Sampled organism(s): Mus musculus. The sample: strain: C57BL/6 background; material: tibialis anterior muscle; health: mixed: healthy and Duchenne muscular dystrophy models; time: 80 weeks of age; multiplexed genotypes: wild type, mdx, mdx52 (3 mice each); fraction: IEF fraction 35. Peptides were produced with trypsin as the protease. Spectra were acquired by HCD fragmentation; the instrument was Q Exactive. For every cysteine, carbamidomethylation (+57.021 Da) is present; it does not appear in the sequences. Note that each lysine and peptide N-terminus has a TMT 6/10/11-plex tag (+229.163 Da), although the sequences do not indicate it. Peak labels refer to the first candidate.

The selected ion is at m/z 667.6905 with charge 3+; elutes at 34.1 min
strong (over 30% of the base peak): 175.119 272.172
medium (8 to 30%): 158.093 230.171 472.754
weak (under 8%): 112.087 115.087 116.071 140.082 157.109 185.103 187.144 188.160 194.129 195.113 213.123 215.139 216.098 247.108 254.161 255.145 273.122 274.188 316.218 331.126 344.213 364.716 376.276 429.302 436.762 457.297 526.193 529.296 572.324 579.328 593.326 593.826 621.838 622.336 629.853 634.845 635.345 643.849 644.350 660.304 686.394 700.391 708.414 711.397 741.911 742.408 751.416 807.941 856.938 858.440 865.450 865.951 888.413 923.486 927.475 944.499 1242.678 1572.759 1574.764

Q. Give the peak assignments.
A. 112.087 = R-NH3 immonium; 157.109 = y1-H2O; 158.093 = y1-NH3; 175.119 = y1; 187.144 = int. TI-CO; 215.139 = int. TI; 216.098 = int. TN; 230.171 = tag ion; 254.161 = y2-H2O; 255.145 = y2-NH3; 272.172 = y2; 316.218 = a1; 331.126 = int. TND; 344.213 = b1; 364.716 = b4++; 429.302 = a2; 457.297 = b2; 472.754 = b6++; 529.296 = b7++; 572.324 = b3; 593.326 = b8++; 593.826 = b8++ M+1; 634.845 = b9-H2O++; 635.345 = b9-H2O++ M+1; 643.849 = b9++; 644.350 = b9++ M+1; 700.391 = b10++; 711.397 = b4-NH3; 741.911 = b11-H2O++; 742.408 = b11-NH3++; 807.941 = b12++; 856.938 = b13-NH3++; 865.450 = b13++; 865.951 = b13++ M+1; 927.475 = b6-NH3; 944.499 = b6

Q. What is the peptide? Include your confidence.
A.
1) NIDRTDLQTITNDPR [0.99]

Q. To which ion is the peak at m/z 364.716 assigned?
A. It is b4++ at m/z 364.716: the first 4 residues (NIDR), charge 2+.

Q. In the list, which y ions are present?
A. y1 and y2.